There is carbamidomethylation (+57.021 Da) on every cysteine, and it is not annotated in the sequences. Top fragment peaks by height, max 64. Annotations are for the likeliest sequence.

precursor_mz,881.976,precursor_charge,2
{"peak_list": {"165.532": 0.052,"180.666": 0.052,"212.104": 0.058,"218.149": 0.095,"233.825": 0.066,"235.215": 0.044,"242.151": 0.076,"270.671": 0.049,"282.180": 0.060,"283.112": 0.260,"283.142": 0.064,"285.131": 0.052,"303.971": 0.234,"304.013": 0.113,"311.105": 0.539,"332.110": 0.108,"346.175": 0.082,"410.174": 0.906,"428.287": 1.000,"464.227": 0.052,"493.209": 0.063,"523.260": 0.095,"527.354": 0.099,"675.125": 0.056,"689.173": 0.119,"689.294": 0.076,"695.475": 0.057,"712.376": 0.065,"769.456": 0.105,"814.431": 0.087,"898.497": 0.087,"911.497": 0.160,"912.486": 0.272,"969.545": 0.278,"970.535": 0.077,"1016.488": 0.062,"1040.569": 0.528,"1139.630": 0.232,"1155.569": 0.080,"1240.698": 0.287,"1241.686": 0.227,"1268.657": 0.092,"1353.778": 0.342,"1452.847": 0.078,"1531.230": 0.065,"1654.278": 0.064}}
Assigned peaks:
- y2, 218.149
- y4, 428.287
- y5, 527.354
- y7, 769.456
- y8, 898.497
- y9, 969.545
- y10, 1040.569
- y11, 1139.630
- y12, 1240.698
- y13, 1353.778
- y14, 1452.847
- b2, 311.105
- b3, 410.174
- b4, 523.260
- b3-CH4SO, 346.175
- a2, 283.112
- VAA internal, 242.151
- PLA internal, 282.180
Leading candidate: M[+15.9949]YVLTVAAENQVPLAK
Confidence in the match: almost certain, 99%
Other candidates: none
Modified residues: oxidation on M1
Formula: C79H131N19O24S
Theoretical neutral mass: 1761.9335 Da
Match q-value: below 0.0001
Precursor neutral mass: 1761.937 Da

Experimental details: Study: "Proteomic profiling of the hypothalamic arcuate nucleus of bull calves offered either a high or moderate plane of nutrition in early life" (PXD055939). Organism of origin: Bos taurus. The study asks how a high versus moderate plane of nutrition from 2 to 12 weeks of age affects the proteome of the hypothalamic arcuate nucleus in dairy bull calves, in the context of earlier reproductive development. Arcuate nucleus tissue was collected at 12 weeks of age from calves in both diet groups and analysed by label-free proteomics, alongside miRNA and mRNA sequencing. Sample conditions: material: hypothalamic arcuate nucleus. Digestion of the proteins employed trypsin. Setup: Q Exactive HF, HCD.